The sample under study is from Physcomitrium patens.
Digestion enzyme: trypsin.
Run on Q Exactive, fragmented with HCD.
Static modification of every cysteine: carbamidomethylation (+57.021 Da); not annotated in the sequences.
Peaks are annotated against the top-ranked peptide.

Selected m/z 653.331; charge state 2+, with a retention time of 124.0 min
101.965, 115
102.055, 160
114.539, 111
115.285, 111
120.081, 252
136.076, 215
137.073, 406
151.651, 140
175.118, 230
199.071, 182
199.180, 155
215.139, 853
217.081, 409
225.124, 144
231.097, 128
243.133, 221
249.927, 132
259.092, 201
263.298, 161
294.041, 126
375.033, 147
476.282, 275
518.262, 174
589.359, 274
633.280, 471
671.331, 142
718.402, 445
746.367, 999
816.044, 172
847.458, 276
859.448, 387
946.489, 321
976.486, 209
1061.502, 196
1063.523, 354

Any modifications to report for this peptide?
No modification to report.

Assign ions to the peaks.
175.12 y1 +R
476.28 y4 +TSL
589.36 y5 +L
718.40 y6 +E
847.46 y7 +E
976.49 y8 +E
1063.52 y9 +S
243.13 b2 +EL
225.12 b2-H2O
102.06 a1
215.14 a2

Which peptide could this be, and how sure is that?
ELSEEELTSLR
Est. probability: 0.99
Looks chimeric with: GSTDSLLDDVER (2+, m/z 653.81): y5 633.28, y6 746.37, y7 859.45, y9 1061.50